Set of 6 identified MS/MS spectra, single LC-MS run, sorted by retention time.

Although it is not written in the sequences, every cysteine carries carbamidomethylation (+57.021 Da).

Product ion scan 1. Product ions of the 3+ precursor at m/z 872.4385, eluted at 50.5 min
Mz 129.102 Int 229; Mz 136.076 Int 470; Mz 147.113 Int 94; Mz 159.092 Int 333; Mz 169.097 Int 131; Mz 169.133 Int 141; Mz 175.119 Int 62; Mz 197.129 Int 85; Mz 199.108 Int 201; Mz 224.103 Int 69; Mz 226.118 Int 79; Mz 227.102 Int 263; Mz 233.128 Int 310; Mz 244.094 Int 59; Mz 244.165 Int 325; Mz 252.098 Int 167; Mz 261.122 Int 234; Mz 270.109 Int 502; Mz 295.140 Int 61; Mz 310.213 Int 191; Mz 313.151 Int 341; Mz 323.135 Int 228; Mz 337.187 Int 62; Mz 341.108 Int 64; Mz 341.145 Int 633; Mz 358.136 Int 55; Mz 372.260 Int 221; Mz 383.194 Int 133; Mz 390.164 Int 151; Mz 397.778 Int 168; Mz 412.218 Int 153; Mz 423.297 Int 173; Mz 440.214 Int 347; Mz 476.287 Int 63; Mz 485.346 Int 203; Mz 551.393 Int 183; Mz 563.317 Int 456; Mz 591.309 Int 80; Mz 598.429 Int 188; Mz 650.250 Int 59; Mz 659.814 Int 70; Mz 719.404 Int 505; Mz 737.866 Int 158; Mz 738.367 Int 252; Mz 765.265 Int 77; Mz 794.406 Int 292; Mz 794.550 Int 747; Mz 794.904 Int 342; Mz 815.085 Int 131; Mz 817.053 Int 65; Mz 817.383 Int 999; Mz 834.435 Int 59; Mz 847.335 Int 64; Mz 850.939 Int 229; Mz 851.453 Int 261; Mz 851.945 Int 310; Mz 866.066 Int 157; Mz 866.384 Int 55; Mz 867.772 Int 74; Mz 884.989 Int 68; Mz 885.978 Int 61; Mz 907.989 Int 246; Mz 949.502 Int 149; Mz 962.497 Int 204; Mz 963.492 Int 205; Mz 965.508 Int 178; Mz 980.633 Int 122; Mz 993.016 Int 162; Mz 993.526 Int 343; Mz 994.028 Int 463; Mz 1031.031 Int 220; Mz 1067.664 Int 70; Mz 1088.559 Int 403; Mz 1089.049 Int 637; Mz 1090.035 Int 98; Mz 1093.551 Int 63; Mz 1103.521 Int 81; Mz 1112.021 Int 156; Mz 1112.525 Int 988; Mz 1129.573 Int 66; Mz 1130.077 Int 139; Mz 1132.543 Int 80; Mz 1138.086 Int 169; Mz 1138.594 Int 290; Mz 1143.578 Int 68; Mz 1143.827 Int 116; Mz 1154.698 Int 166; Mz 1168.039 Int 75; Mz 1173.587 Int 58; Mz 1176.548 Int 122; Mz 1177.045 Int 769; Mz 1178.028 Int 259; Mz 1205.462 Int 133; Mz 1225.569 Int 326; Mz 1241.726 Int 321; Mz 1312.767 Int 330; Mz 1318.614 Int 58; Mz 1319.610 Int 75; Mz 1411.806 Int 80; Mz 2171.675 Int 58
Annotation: {"y1 +K": 147.113, "y2 +P": 244.165, "y3 +K": 372.260, "y4 +L": 485.346, "y5 +I": 598.429, "y7 +PV": 794.550, "y7^2+": 397.778, "y8 +W": 980.633, "y9 +S": 1067.664, "y10 +S": 1154.698, "y11 +S": 1241.726, "y12 +A": 1312.767, "y16^2+": 884.989, "y17^2+ +E": 949.502, "y18^2+ +Y": 1031.031, "y19^2+ +D": 1088.559, "y20^2+ +V": 1138.086, "y21^2+ +A": 1173.587, "y22^3+ +P": 815.085, "b3 +DGP": 270.109, "b4 +A": 341.145, "b5 +V": 440.214, "b8 +DYE": 847.335, "y1-18": 129.102, "y20-17^2+": 1129.573, "b3-18": 252.098, "b4-18": 323.135, "a4": 313.151, "a5": 412.218, "internal GPA": 226.118, "internal PVI": 310.213, "internal NQD": 358.136, "internal PAVD": 383.194, "internal PVIL": 423.297, "internal PVILK": 551.393, "immonium Y": 136.076, "immonium W": 159.092, "y20-17^2+ M+1": 1130.077, "y20^2+ M+1": 1138.594}
Call: DGPAVDYENQDVASSSWPVILKPK
How sure: 0.99

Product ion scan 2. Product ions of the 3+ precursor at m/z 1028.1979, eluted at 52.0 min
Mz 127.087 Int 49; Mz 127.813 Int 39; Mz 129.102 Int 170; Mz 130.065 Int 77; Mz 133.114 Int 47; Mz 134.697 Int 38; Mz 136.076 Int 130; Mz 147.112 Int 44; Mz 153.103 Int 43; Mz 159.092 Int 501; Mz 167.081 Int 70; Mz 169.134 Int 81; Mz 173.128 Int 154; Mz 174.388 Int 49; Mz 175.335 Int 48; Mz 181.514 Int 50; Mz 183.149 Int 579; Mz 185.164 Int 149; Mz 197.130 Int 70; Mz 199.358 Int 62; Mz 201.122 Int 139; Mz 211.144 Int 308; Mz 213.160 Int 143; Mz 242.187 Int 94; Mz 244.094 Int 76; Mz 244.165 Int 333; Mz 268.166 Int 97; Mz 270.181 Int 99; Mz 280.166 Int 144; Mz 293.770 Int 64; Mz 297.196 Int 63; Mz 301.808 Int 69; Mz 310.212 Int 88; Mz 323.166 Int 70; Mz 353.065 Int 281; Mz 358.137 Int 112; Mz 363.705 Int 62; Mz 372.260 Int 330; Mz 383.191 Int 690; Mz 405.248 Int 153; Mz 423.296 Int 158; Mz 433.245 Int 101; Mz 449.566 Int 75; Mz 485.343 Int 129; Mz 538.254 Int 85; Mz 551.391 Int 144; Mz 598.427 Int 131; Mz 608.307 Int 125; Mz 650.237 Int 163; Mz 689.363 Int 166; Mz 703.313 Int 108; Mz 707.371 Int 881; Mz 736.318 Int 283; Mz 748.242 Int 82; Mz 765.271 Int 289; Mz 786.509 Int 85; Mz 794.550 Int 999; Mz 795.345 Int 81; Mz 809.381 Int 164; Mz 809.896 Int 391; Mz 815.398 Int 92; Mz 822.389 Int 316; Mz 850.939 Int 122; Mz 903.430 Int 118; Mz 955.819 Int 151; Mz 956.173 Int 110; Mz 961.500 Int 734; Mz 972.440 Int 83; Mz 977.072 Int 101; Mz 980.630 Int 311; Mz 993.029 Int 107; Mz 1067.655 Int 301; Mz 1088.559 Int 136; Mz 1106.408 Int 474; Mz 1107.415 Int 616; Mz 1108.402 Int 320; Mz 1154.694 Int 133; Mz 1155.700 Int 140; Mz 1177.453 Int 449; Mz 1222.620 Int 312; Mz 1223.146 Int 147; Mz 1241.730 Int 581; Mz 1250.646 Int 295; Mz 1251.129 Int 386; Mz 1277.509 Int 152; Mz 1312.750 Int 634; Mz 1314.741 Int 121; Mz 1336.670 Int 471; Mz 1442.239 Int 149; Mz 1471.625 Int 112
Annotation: {"y1 +K": 147.112, "y2 +P": 244.165, "y3 +K": 372.260, "y4 +L": 485.343, "y5 +I": 598.427, "y7 +PV": 794.550, "y8 +W": 980.630, "y9 +S": 1067.655, "y10 +S": 1154.694, "y11 +S": 1241.730, "y12 +A": 1312.750, "y19^2+": 1088.559, "y23^2+": 1250.646, "y25^2+ +GD": 1336.670, "b2 +VT": 201.122, "y1-18": 129.102, "b3-18": 280.166, "a2": 173.128, "a3": 270.181, "internal PIG": 268.166, "internal PVI": 310.212, "internal NQD": 358.137, "internal PIGD": 383.191, "internal PVIL": 423.296, "internal PVILK": 551.391, "immonium Y": 136.076, "immonium W": 159.092, "y10 M+1": 1155.700}
Call: VTPIGDGPAVDYENQDVASSSWPVILKPK
How sure: 0.99

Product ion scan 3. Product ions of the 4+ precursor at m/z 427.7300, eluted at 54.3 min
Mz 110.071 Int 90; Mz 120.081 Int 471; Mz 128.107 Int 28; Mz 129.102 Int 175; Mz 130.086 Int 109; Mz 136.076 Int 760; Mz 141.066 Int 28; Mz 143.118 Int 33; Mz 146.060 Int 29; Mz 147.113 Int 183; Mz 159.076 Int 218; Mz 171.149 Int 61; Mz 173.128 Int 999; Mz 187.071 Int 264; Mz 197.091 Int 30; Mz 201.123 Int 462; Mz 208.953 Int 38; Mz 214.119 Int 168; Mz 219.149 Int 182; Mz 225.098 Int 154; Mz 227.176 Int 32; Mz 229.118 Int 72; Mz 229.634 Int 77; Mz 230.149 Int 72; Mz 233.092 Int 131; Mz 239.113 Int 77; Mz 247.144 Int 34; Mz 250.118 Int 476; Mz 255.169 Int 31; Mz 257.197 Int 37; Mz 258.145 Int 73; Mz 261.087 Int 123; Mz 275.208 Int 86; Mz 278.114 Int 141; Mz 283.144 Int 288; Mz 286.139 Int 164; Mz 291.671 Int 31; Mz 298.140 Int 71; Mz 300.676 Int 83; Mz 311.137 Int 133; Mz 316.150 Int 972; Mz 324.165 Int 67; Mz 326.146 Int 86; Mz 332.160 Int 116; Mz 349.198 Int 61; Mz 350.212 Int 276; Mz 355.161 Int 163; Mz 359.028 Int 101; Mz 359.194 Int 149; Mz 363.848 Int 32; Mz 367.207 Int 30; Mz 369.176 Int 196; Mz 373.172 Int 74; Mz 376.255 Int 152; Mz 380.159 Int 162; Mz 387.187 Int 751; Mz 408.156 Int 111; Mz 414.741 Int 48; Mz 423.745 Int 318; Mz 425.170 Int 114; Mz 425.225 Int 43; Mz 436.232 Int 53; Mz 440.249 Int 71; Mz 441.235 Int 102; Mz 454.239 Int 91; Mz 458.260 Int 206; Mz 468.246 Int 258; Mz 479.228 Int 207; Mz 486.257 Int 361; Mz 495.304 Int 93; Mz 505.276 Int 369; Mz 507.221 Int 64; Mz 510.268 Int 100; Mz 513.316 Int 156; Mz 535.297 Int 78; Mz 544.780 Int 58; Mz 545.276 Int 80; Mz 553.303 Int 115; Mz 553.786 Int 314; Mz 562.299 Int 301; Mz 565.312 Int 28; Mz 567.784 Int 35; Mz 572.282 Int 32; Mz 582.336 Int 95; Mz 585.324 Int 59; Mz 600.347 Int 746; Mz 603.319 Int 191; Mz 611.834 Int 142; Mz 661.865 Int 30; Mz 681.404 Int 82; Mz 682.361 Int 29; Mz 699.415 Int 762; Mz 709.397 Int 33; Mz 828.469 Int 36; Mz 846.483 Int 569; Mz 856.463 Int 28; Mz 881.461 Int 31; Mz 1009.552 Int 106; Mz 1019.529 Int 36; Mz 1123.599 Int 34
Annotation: {"y1 +K": 147.113, "y2 +K": 275.208, "y3 +T": 376.255, "y4 +H": 513.316, "y5 +S": 600.347, "y5^2+": 300.676, "y6 +V": 699.415, "y6^2+": 350.212, "y7 +F": 846.483, "y7^2+": 423.745, "y8 +Y": 1009.552, "y8^2+": 505.276, "y9 +N": 1123.599, "y9^2+": 562.299, "y10^2+ +V": 611.834, "b2 +SL": 201.123, "b3 +D": 316.150, "b4 +A": 387.187, "b5 +V": 486.257, "b6 +V": 585.324, "y1-18": 129.102, "y1-17": 130.086, "y2-18": 257.197, "y4-18": 495.304, "y5-18": 582.336, "y5-18^2+": 291.671, "y6-18": 681.404, "y7-18": 828.469, "y7-18^2+": 414.741, "y9-17^2+": 553.786, "y10-17^2+": 603.319, "b3-18": 298.140, "b4-18": 369.176, "b5-18": 468.246, "a2": 173.128, "a4": 359.194, "a5": 458.260, "internal DA-28": 159.076, "internal DA": 187.071, "internal VN": 214.119, "internal FV-28": 219.149, "internal SH": 225.098, "internal LD": 229.118, "internal TK": 230.149, "internal HT": 239.113, "internal FV": 247.144, "internal NY-28": 250.118, "internal NY": 278.114, "internal YF-28": 283.144, "internal DAV": 286.139, "internal YF": 311.137, "internal VSH": 324.165, "internal SHT": 326.146, "internal HTK-18": 349.198, "internal HTK": 367.207, "internal SHTK": 454.239, "immonium H": 110.071, "immonium F": 120.081, "immonium Y": 136.076}
Call: SLDAVVNYFVSHTKK
How sure: 0.90

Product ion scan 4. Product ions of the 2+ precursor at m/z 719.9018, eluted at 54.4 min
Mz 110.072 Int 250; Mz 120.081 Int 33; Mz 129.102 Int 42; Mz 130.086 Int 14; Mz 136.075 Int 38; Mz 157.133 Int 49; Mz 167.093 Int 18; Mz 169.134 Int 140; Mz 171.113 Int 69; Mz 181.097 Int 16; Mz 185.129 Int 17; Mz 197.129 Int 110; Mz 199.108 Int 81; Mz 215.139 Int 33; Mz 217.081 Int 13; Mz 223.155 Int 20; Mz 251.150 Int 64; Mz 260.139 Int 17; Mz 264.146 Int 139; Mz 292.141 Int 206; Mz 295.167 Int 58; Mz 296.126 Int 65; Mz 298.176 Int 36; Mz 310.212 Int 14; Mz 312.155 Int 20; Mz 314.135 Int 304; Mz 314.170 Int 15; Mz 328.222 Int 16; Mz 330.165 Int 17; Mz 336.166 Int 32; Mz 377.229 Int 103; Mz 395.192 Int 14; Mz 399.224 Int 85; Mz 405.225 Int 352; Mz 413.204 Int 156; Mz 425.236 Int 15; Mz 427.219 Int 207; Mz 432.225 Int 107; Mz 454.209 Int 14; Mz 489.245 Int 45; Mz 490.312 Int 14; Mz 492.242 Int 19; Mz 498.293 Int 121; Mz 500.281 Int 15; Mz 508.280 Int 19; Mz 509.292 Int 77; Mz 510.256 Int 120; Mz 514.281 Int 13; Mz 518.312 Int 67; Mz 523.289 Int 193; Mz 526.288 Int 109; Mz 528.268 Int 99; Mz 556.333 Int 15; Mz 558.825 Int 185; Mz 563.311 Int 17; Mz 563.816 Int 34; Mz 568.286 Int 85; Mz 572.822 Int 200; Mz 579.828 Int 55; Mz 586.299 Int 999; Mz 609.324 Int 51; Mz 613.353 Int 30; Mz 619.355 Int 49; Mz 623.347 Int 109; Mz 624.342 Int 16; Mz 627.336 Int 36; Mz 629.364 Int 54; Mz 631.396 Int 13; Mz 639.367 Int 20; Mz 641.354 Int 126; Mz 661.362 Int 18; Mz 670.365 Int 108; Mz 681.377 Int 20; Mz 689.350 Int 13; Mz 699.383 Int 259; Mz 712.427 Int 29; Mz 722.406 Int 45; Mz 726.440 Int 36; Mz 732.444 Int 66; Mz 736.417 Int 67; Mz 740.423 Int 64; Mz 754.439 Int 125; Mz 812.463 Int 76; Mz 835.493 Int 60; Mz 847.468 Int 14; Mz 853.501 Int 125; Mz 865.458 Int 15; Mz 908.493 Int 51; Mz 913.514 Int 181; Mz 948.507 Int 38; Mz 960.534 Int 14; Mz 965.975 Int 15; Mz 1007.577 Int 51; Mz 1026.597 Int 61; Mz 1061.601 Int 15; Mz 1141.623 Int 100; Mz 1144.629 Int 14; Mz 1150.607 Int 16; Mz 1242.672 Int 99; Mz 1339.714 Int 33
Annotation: {"y2 +LY": 295.167, "y3 +H": 432.225, "y4 +G": 489.245, "y5 +P": 586.299, "y6 +L": 699.383, "y7 +L": 812.463, "y8 +T": 913.514, "y9 +L": 1026.597, "y10 +D": 1141.623, "y11 +T": 1242.672, "y12 +P": 1339.714, "y12^2+": 670.365, "b2 +VP": 197.129, "b3 +T": 298.176, "b4 +D": 413.204, "b5 +L": 526.288, "b6 +T": 627.336, "b7 +L": 740.423, "b8 +L": 853.501, "b10 +PG": 1007.577, "b11 +H": 1144.629, "b11^2+": 572.822, "b12^2+ +L": 629.364, "y12-18^2+": 661.362, "b4-18": 395.192, "b5-18": 508.280, "b6-18": 609.324, "b7-18": 722.406, "b8-18": 835.493, "b11-18^2+": 563.816, "a2": 169.134, "a5": 498.293, "a7": 712.427, "internal PT-28": 171.113, "internal PT-18": 181.097, "internal PT": 199.108, "internal LT": 215.139, "internal TD": 217.081, "internal HL-28": 223.155, "internal HL": 251.150, "internal PGH": 292.141, "internal PTD-18": 296.126, "internal LTL-18": 310.212, "internal TDL-18": 312.155, "internal PTD": 314.135, "internal LTL": 328.222, "internal TDL": 330.165, "internal LPGH": 405.225, "internal PTDL": 427.219, "internal PTDLT": 528.268, "internal PTDLTL": 641.354, "immonium H": 110.072, "immonium Y": 136.075}
Call: VPTDLTLLPGHLY
How sure: 0.99

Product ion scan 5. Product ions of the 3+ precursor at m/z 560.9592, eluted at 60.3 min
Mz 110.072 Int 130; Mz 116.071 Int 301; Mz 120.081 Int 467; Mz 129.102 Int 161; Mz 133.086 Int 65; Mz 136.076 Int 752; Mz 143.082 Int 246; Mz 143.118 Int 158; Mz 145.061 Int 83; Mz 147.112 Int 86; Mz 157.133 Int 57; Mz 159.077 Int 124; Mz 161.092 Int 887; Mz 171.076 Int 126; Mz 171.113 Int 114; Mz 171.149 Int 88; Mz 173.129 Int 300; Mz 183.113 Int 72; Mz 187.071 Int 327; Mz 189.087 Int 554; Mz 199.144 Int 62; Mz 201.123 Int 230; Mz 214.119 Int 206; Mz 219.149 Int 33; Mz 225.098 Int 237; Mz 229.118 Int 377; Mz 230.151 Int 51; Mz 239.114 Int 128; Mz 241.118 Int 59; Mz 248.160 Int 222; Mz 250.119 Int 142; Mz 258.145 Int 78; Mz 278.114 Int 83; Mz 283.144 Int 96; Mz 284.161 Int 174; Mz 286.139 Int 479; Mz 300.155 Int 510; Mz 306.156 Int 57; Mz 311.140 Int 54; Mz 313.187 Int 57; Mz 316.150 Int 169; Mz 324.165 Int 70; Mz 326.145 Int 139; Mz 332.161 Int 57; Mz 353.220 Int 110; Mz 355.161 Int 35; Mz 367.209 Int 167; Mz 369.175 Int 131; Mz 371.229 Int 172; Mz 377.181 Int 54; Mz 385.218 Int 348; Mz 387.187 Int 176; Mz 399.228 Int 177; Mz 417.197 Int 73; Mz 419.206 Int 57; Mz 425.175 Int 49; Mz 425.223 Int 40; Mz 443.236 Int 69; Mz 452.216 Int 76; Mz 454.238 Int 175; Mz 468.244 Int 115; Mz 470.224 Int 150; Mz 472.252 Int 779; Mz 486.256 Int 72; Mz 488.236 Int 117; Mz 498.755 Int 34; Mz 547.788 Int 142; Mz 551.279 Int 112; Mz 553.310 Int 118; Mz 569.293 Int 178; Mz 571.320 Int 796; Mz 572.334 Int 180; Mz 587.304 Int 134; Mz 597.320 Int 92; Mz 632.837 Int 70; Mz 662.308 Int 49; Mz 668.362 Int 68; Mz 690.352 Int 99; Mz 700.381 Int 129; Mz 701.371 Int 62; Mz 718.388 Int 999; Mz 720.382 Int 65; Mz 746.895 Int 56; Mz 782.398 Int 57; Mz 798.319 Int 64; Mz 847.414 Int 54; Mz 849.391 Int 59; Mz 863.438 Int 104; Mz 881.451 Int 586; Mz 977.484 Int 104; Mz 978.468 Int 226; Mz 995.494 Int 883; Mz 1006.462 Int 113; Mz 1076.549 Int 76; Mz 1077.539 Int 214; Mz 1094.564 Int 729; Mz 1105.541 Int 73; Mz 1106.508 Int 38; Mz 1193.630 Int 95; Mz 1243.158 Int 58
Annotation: {"y1 +K": 147.112, "y2 +T": 248.160, "y3 +H": 385.218, "y4 +S": 472.252, "y5 +V": 571.320, "y6 +F": 718.388, "y7 +Y": 881.451, "y8 +N": 995.494, "y9 +V": 1094.564, "y9^2+": 547.788, "y10 +V": 1193.630, "y10^2+": 597.320, "y11^2+ +A": 632.837, "y12^2+ +D": 690.352, "y13^2+ +L": 746.895, "b2 +TS": 189.087, "b4 +LD": 417.197, "b5 +A": 488.236, "b6 +V": 587.304, "y1-18": 129.102, "y2-18": 230.151, "y2-17^2+": 116.071, "y3-18": 367.209, "y4-18": 454.238, "y5-18": 553.310, "y6-18": 700.381, "y7-18": 863.438, "y8-18": 977.484, "y8-17": 978.468, "y9-18": 1076.549, "y9-17": 1077.539, "b2-18": 171.076, "b3-18": 284.161, "b5-18": 470.224, "b6-18": 569.293, "b7-18": 668.362, "b8-18": 782.398, "a2": 161.092, "internal AV-28": 143.118, "internal DA-28": 159.077, "internal AV": 171.113, "internal VV-28": 171.149, "internal SL-28": 173.129, "internal SL-18": 183.113, "internal DA": 187.071, "internal VV": 199.144, "internal SL": 201.123, "internal VN": 214.119, "internal SH": 225.098, "internal LD": 229.118, "internal HT": 239.114, "internal NY-28": 250.119, "internal NY": 278.114, "internal YF-28": 283.144, "internal DAV": 286.139, "internal LDA": 300.155, "internal VSH-18": 306.156, "internal YF": 311.140, "internal VVN": 313.187, "internal SLD": 316.150, "internal VSH": 324.165, "internal SHT": 326.145, "internal VNY": 377.181, "internal SLDA": 387.187, "immonium H": 110.072, "immonium F": 120.081, "immonium Y": 136.076}
Call: TSLDAVVNYFVSHTK
How sure: 0.99

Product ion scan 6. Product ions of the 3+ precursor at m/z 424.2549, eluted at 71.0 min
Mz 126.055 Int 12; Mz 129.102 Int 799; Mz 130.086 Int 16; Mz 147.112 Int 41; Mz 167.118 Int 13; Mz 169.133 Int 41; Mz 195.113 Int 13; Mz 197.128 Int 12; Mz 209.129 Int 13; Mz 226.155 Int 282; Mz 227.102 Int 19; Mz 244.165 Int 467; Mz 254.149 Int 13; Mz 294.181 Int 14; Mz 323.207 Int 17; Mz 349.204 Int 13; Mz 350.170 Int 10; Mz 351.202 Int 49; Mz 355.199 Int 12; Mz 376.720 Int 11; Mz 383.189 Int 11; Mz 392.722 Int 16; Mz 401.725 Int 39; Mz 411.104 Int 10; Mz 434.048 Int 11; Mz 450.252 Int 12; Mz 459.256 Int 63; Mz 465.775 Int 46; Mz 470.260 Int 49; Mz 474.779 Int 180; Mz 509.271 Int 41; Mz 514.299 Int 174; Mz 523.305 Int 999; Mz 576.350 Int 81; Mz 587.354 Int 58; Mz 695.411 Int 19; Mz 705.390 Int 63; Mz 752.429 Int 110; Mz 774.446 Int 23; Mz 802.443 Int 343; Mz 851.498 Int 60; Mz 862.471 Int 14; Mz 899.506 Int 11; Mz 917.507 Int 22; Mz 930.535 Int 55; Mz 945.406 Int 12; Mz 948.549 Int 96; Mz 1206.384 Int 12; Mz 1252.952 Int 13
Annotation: {"y1 +K": 147.112, "y2 +P": 244.165, "y4 +PE": 470.260, "y6 +PK": 695.411, "y7 +G": 752.429, "y7^2+": 376.720, "y8 +V": 851.498, "y9 +P": 948.549, "y9^2+": 474.779, "y10^2+ +P": 523.305, "y10^3+": 349.204, "y11^2+ +K": 587.354, "b2 +PK": 226.155, "b3 +P": 323.207, "b6 +PVG": 576.350, "b10^2+": 514.299, "y1-18": 129.102, "y1-17": 130.086, "y3-18": 355.199, "y9-18": 930.535, "y9-18^2+": 465.775, "b2-17": 209.129, "internal PP-28": 167.118, "internal PV-28": 169.133, "internal PP": 195.113, "internal PV": 197.128, "internal PE": 227.102, "internal PVG": 254.149, "internal PPV": 294.181, "internal PPVG": 351.202}
Call: PKPPVGPKPEPK
How sure: 0.99

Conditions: Material from Homo sapiens was analysed. Spectra were acquired by HCD fragmentation.